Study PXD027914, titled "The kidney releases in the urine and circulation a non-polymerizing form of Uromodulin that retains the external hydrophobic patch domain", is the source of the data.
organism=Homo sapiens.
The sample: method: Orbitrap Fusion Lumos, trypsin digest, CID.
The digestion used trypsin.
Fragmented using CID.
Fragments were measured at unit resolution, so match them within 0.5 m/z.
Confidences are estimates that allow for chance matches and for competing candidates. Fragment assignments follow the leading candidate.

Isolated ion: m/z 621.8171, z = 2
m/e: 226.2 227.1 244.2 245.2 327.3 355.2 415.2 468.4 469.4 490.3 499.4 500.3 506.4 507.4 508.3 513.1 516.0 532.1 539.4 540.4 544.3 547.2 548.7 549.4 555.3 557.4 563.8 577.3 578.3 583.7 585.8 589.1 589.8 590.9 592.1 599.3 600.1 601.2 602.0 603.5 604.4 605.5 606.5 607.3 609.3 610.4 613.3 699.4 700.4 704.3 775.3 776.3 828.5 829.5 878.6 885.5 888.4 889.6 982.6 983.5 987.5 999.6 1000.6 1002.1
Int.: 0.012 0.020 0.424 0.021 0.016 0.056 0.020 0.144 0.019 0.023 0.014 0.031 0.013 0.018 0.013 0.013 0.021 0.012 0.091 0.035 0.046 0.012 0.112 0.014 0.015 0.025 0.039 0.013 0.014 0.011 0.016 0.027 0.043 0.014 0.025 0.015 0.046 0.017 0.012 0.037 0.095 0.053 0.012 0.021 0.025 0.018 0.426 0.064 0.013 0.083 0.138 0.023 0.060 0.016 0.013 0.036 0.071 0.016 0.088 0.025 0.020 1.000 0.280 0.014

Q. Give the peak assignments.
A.
| m/z | ion |
|---|---|
| 244.2 | y2 |
| 544.3 | y5 |
| 704.3 | y6 |
| 775.3 | y7 |
| 888.4 | y8 |
| 355.2 | b3 |
| 468.4 | b4 |
| 539.4 | b5 |
| 699.4 | b6 |
| 828.5 | b7 |
| 885.5 | b8 |
| 999.6 | b9 |
| 500.3 | b9++ |
| 548.7 | b10++ |
| 982.6 | b9-NH3 |
| 469.4 | b4 isotope |
| 540.4 | b5 isotope |
| 700.4 | b6 isotope |
| 776.3 | y7 isotope |
| 829.5 | b7 isotope |
| 889.6 | y8 isotope |
| 983.5 | b9-NH3 isotope |
| 1000.6 | b9 isotope |

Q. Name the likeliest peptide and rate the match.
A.
* RVVIAC[Carbamidomethyl]EGNPQ [0.99]

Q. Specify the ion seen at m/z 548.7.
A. Assignment for m/z 548.7: b10++, i.e. the first 10 residues (RVVIACEGNP), charge 2+.

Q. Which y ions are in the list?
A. y2, y5, y6, y7 and y8.

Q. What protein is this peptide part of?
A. Ribonuclease 4 (RNASE4, P34096), residues 130 to 140.